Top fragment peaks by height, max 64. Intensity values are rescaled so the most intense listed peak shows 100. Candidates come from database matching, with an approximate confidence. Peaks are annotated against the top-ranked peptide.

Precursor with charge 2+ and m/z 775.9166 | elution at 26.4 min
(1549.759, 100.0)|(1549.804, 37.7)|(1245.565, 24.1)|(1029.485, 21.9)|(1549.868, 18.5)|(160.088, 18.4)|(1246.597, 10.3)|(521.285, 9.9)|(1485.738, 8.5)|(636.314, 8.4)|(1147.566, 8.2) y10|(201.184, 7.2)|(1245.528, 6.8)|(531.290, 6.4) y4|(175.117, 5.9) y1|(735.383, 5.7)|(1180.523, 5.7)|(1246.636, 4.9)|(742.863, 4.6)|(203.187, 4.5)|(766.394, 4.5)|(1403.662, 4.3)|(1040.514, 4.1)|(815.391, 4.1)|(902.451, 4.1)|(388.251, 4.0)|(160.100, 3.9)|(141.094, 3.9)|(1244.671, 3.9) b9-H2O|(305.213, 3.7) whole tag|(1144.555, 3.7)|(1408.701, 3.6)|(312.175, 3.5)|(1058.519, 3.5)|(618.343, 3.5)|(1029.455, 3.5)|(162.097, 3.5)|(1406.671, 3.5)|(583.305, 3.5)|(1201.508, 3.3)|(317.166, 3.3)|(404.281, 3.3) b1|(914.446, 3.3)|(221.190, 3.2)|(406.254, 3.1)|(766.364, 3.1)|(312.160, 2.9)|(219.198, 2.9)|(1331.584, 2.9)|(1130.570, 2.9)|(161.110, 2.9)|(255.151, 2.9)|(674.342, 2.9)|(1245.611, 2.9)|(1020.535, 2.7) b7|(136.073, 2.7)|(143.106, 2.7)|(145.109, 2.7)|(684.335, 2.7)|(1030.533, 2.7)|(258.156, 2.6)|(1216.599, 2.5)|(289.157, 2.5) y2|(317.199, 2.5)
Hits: {"[iTRAQ8plex]-VGETTIDLENR": "90%"}
Modified residues: an iTRAQ 8-plex tag on the N-terminus; Elemental formula: C58[13C]7H111N18[15N]O24; Explained intensity: 8%; Bonds covered: 4 of 10; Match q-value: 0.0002; Protein match: Myoferlin (Myof, Q69ZN7); Taxon: Mus musculus; Residues whose order the peaks leave open: G2-D7, L8-E9

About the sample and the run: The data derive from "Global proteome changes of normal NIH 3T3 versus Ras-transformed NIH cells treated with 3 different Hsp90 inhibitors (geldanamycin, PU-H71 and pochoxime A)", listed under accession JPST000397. The specimen is from Mus musculus. Recorded for this sample: material: cultured fibroblast cells; time: 24 h treatment; medium: DMEM with 10% fetal bovine serum; mixed in run: normal NIH-3T3 and Ras-transformed NIH-3T3 cells treated with vehicle (DMSO), geldanamycin, PU-H71 or pochoxime A. Digestion protease: trypsin. Source instrument: TripleTOF 5600.